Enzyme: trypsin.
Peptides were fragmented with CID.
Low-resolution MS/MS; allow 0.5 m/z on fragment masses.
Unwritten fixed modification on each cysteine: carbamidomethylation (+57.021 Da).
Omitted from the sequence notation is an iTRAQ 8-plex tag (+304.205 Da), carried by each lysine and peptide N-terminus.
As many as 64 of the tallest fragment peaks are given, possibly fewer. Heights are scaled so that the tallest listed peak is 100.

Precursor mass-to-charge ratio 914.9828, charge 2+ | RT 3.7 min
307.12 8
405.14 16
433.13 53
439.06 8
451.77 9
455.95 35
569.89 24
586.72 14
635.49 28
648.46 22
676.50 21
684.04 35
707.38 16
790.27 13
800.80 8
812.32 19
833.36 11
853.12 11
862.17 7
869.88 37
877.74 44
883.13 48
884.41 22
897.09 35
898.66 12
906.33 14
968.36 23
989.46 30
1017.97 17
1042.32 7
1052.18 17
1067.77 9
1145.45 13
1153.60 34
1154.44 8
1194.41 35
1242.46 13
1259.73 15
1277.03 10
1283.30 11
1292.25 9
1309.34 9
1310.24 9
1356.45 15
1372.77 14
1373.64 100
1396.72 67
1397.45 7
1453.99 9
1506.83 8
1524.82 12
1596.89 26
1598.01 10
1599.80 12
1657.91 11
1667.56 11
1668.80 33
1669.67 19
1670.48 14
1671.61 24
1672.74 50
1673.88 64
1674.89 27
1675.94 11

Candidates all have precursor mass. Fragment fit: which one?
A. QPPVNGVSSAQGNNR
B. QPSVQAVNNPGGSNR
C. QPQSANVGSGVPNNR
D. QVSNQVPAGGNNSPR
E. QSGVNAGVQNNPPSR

Candidate E. Matches (b and y ions) = 5 for A, 4 for B, 4 for C, 6 for D and 15 for E.

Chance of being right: 99%
Fragment assignments:
a1 405.14
b1 433.13
y4-17 439.06
y4 or y8^2+ 455.95
b4 676.50
y6 684.04
b5 790.27
y7 812.32
a6 833.36
y9 968.36
a8 989.46
b9 1145.45
y11 1153.60
y11 iso1 1154.44
b10-17 1242.46
b10 1259.73
y13 1309.34
b11-17 1356.45
b11 1373.64
y14 1396.72